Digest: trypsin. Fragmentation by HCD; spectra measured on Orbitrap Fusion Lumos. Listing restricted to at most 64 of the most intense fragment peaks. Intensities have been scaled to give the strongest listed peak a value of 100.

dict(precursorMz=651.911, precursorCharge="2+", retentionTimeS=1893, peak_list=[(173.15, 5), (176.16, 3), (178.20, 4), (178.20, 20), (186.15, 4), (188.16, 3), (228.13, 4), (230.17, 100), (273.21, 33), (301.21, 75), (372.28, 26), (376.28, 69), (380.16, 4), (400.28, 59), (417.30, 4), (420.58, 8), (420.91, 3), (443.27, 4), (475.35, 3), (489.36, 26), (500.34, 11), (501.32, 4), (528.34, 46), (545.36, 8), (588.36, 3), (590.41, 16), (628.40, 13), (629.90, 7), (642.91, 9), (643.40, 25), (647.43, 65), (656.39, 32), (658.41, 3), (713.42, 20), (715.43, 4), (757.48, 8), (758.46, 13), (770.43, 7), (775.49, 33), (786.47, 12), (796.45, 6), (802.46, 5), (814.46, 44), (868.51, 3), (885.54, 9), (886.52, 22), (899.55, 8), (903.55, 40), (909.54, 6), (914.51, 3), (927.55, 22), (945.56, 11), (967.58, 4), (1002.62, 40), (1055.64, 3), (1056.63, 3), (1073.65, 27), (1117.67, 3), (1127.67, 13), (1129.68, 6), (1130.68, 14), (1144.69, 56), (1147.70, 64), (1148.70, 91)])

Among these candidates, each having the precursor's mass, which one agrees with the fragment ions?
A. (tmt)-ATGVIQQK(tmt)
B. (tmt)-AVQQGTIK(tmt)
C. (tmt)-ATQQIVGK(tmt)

B
How many b and y ions does each candidate match? 4 for A, 14 for B and 4 for C.

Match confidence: 0.99
Assigned peaks: internal-VQ = 228.13, cleaved tag = 230.17, a1 = 273.21, b1 = 301.21, a2 = 372.28, y1 = 376.28, b2 = 400.28, y6-18(2+) = 443.27, y2 = 489.36, a3 = 500.34, b3 = 528.34, y3 = 590.41, a4 = 628.40, p-18(2+) = 642.91, p-17(2+) = 643.40, y4 = 647.43, b4 = 656.39, b5 = 713.42, y5-18 = 757.48, y5-17 = 758.46, y5 = 775.49, a6 = 786.47, b6-18 = 796.45, b6 = 814.46, y6-18 = 885.54, y6-17 = 886.52, a7 = 899.55, y6 = 903.55, b7-18 = 909.54, b7 = 927.55, y7 = 1002.62